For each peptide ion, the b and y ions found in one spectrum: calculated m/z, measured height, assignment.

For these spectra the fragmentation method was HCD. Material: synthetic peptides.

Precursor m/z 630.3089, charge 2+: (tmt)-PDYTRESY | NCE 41
• 182.08 → 27 <y1>
• 431.73 → 15 <b5++>
• 442.25 → 85 <b2>
• 496.26 → 7 <b6++>
• 539.77 → 6 <b7++>
• 554.26 → 9 <y4>
• 605.31 → 49 <b3>
• 655.30 → 41 <y5>
• 706.36 → 27 <b4>
• 818.37 → 100 <y6>
• 933.39 → 12 <y7>

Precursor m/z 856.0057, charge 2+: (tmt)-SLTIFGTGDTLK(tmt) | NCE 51
• 317.20 → 100 <b1>
• 376.28 → 23 <y1>
• 430.29 → 59 <b2>
• 489.36 → 6 <y2>
• 531.33 → 53 <b3>
• 590.41 → 6 <y3>
• 644.42 → 9 <b4>
• 762.46 → 1 <y5>
• 791.49 → 3 <b5>
• 848.51 → 1 <b6>

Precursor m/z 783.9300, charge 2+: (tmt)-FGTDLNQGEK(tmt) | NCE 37
• 376.28 → 45 <y1>
• 377.24 → 27 <b1>
• 434.26 → 14 <b2>
• 505.32 → 12 <y2>
• 535.31 → 12 <b3>
• 562.34 → 40 <y3>
• 650.33 → 100 <b4>
• 690.40 → 19 <y4>
• 763.42 → 18 <b5>
• 804.44 → 23 <y5>
• 877.46 → 24 <b6>
• 917.53 → 35 <y6>
• 1005.52 → 16 <b7>
• 1032.55 → 8 <y7>
• 1062.54 → 8 <b8>
• 1133.60 → 5 <y8>
• 1190.62 → 19 <y9>
• 1191.58 → 17 <b9>

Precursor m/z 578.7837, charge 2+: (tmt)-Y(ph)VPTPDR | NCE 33
• 175.12 → 100 <y1>
• 290.15 → 4 <y2>
• 387.20 → 77 <y3>
• 473.20 → 15 <b1>
• 488.25 → 3 <y4>
• 572.27 → 41 <b2>
• 585.30 → 17 <y5>
• 669.32 → 3 <b3>
• 684.37 → 7 <y6>
• 770.37 → 60 <b4>
• 982.45 → 42 <b6>

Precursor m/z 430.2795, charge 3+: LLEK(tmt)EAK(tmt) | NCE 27
• 227.18 → 17 <b2>
• 356.22 → 3 <b3>
• 357.24 → 4 <b4++>
• 376.28 → 19 <y1>
• 447.31 → 25 <y2>
• 467.31 → 37 <y4++>
• 531.83 → 100 <y5++>
• 576.36 → 17 <y3>
• 588.37 → 22 <y6++>

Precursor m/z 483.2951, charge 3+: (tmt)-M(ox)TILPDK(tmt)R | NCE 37
• 175.12 → 7 <y1>
• 266.69 → 100 <y2++>
• 372.73 → 2 <y4++>
• 429.27 → 1 <y5++>
• 485.82 → 13 <y6++>
• 532.38 → 2 <y2>
• 536.34 → 5 <y7++>
• 591.34 → 2 <b3>
• 704.42 → 2 <b4>
• 744.46 → 3 <y4>
• 916.50 → 2 <b6>

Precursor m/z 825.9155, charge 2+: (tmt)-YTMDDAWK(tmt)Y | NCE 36
• 393.23 → 30 <b1>
• 494.28 → 21 <b2>
• 539.34 → 38 <y2>
• 625.32 → 8 <b3>
• 725.42 → 24 <y3>
• 735.38 → 20 <b8++>
• 740.35 → 46 <b4>
• 796.46 → 52 <y4>
• 855.38 → 100 <b5>
• 911.48 → 30 <y5>
• 926.41 → 46 <b6>
• 1026.51 → 15 <y6>
• 1112.49 → 23 <b7>
• 1157.55 → 15 <y7>
• 1258.60 → 26 <y8>